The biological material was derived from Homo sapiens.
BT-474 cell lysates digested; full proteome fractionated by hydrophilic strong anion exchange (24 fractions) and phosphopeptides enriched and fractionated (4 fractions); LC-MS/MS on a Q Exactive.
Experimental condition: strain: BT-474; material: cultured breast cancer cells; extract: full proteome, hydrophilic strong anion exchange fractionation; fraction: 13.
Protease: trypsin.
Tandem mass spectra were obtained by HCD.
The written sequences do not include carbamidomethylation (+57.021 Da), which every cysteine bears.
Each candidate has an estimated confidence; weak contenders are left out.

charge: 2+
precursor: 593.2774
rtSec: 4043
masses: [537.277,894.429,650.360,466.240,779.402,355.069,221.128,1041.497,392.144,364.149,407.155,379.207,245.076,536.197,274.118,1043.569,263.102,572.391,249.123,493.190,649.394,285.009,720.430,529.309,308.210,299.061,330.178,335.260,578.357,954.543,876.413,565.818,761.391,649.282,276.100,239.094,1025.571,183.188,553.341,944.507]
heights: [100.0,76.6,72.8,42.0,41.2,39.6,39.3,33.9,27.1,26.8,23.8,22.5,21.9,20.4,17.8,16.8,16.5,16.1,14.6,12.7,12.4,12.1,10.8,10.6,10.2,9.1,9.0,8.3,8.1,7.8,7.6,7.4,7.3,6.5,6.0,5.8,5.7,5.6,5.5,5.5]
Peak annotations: 379.21 y3, 466.24 y4, 537.28 y5, 650.36 y6, 779.40 y7, 894.43 y8, 1041.50 y9, 407.16 b3, 536.20 b4, 649.28 b5, 761.39 y7-H2O, 876.41 y8-H2O, 274.12 b2-H2O, 245.08 int(DE), 263.10 int(FD), 392.14 int(FDE)
Peptide call: [+43.0058]-TFDEIASGFR
Estimated confidence: high
Mods: carbamylation on the N-terminus
Calculated monoisotopic mass: 1184.5462 Da
Precursor error: -5.0 ppm
Explained intensity: 64%
Bonds covered: 7 of 9
From protein: Solute carrier family 2, facilitated glucose transporter member 1 (SLC2A1, P11166)
Taxon: Homo sapiens
Order taken from the database: G8-R10